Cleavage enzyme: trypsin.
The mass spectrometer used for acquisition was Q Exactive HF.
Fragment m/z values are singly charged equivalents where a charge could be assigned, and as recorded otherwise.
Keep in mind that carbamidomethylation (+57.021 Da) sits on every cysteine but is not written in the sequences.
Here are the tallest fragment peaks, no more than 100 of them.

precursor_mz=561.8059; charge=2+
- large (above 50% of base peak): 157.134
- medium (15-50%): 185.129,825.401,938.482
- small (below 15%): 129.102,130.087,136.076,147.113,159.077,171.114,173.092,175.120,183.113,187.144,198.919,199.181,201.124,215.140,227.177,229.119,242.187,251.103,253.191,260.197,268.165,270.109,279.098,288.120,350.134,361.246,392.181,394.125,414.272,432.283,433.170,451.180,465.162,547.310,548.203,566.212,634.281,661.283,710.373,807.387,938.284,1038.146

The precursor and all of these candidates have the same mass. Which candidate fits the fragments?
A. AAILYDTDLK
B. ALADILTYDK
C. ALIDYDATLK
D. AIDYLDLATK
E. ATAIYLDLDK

Choice C (ALIDYDATLK). Match counts for b and y ions: 2 for A, 3 for B, 9 for C, 5 for D and 2 for E.

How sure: confident
Assigned peaks:
y1-18	129.102
y1-17	130.087
Imm-Y	136.076
y1	147.113
a2	157.134
internal AT	173.092
b2	185.129
internal TL-28	187.144
internal LI-28	199.181
internal ID-28	201.124
internal TL	215.140
internal LI	227.177
internal ID	229.119
y2-18	242.187
internal DY-28	251.103
y2	260.197
internal DAT-18	270.109
internal DY	279.098
internal DAT	288.120
internal YDA	350.134
y3	361.246
internal IDY	392.181
internal DYD	394.125
y4-18	414.272
y4	432.283
internal YDAT	451.180
internal DYDA	465.162
y5	547.310
y6	710.373
y7-18	807.387
y7	825.401
y8	938.482